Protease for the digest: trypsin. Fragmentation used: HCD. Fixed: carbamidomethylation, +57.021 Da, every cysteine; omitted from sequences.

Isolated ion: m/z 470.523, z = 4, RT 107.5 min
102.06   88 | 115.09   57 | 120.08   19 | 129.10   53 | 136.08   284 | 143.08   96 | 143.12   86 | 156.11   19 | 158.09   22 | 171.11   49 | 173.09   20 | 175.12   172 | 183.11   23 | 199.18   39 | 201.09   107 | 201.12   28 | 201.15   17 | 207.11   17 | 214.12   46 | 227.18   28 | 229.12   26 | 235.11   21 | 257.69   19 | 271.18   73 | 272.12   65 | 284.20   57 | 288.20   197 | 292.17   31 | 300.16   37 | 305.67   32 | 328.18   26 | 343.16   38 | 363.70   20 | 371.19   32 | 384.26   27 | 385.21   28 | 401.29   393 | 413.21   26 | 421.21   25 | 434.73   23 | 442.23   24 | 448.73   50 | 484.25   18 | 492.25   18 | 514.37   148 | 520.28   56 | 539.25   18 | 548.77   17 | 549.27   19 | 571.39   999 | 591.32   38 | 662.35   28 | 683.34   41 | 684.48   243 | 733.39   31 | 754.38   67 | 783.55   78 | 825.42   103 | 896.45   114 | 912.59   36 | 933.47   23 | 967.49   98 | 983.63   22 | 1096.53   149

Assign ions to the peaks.
571.39  y5
401.29  y3
136.08  immonium Y
684.48  y6
288.20  y2
175.12  y1
1096.53  b10
514.37  y4
896.45  b8
201.09  int(AE)
825.42  b7
967.49  b9
143.08  int(AA)
102.06  immonium E
143.12  int(LG-CO)
783.55  y7
271.18  y2-NH3
754.38  b6
272.12  int(AAE)
115.09  int(AA-CO)
284.20  int(LGL)
520.28  b4
448.73  b8++
171.11  int(LG)
214.12  int(AAA)
683.34  b5
199.18  int(LI-CO)
343.16  int(AAAE)
300.16  int(AEV)
912.59  y8
371.19  int(AAEV)
292.17  b2
227.18  int(LI)
201.12  int(EV-CO)
384.26  y3-NH3
413.21  b7++
229.12  int(EV)
421.21  b3
158.09  y1-NH3
983.63  y9
235.11  int(YA)
173.09  int(AE-CO)
257.69  y4++
549.27  b10++ isotope
484.25  b9++
548.77  b10++
207.11  int(YA-CO)
201.15  y3++

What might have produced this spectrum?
{"YKEVYAAAAEVLGLILR": "98%"}

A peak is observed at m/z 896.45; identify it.
Peak at m/z 896.45, assigned b8: the first 8 residues (YKEVYAAA), charge 1+.

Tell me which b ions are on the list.
b2, b3, b4, b5, b6, b7, b8, b9 and b10.

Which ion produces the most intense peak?
The ion y5 accounts for m/z 571.39: the last 5 residues (GLILR), charge 1+.

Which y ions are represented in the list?
y1, y2, y3, y4, y5, y6, y7, y8 and y9.